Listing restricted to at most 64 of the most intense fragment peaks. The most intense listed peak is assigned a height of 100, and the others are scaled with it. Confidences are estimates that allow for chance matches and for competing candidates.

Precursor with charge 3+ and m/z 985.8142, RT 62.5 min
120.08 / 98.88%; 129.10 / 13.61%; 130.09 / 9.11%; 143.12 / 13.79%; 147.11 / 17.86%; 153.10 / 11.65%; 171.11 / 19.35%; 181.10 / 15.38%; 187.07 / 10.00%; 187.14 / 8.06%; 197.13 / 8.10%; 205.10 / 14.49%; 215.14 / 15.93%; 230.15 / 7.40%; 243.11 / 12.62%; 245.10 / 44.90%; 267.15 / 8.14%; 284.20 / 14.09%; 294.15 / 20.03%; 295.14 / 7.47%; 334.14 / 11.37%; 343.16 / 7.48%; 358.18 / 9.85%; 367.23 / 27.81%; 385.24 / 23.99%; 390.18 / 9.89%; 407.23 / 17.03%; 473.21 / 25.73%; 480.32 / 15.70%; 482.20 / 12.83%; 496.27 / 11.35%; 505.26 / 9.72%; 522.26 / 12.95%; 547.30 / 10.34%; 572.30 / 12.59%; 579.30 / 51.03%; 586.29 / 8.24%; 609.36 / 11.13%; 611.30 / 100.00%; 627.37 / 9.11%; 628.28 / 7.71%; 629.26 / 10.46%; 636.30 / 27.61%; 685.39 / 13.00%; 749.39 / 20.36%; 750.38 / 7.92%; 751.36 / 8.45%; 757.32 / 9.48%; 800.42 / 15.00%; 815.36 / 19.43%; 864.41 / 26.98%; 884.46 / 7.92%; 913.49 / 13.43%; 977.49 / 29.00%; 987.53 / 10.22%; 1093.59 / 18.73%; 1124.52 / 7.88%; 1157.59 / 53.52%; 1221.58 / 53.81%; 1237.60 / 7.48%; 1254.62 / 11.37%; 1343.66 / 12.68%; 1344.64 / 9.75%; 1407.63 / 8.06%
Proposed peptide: GLLTLEEQGANQFFGEPM[Oxidation]LDINDLM[Oxidation]K - 0.99
Modifications: oxidation on M18 and oxidation on M25
Order not shown by the fragments: G1-L2, L5-E6, E7-Q8, G9-Q12, G15-E16
Labelled peaks:
147.11 → y1+
294.15 → y2+
407.23 → y3+
522.26 → y4+
636.30 → y5+
749.39 → y6+
864.41 → y7+
977.49 → y8+
1124.52 → y9+
1221.58 → y10+
611.30 → y10++
1407.63 → y12+
171.11 → b2+
284.20 → b3+
385.24 → b4+
627.37 → b6+
884.46 → b8+
1254.62 → b12+
129.10 → y1-H2O+
130.09 → y1-NH3+
230.15 → y2-CH4SO+
572.30 → y5-CH4SO+
685.39 → y6-CH4SO+
913.49 → y8-CH4SO+
1157.59 → y10-CH4SO+
579.30 → y10-CH4SO++
153.10 → b2-H2O+
367.23 → b4-H2O+
480.32 → b5-H2O+
609.36 → b6-H2O+
1237.60 → b12-NH3+
143.12 → a2+
187.07 → internal GE
187.14 → internal LT-CO
197.13 → internal LT-H2O
205.10 → internal FG
215.14 → internal LT
243.11 → internal NQ
245.10 → internal PM[Oxidation]
267.15 → internal FF-CO
295.14 → internal FF
334.14 → internal FGE
343.16 → internal DIN
358.18 → internal PM[Oxidation]L
390.18 → internal NQF
473.21 → internal PM[Oxidation]LD
586.29 → internal PM[Oxidation]LDI
120.08 → F immonium

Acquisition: Proteolysis: trypsin. Instrument = Q Exactive; fragmentation = HCD.